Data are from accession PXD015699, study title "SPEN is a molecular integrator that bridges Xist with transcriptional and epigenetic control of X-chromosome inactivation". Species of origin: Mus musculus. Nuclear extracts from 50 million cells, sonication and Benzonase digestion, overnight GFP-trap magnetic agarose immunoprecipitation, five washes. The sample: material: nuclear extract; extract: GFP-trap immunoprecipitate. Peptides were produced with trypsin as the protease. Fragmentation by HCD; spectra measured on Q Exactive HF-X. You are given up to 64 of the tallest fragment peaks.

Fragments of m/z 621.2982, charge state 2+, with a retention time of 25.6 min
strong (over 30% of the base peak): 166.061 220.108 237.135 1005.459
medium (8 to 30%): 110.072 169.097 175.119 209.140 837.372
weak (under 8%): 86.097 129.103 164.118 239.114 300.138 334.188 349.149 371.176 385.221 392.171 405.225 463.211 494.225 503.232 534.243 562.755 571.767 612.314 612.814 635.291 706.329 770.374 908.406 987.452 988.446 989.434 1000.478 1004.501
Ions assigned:
175.119: y1
392.171: y4
463.211: y5
534.243: y6
635.291: y7
706.329: y8
837.372: y9
908.406: y10
1005.459: y11
503.232: y11 2+
571.767: y12 2+
237.135: b2
334.188: b3
405.225: b4
987.452: y11-H2O
494.225: y11-H2O 2+
562.755: y12-H2O 2+
209.140: a2
169.097: int PA
300.138: int PAM
371.176: int PAMA
110.072: Imm-H
Top hit: VHPAMATAAGGCR
How sure: almost certain
PTMs: none; Molecular formula: C50H84N18O15S2; Theoretical neutral mass: 1240.5805 Da; Precursor mass error: +1.1 ppm; Explained intensity: 70%; Backbone bonds with an ion: 10 of 12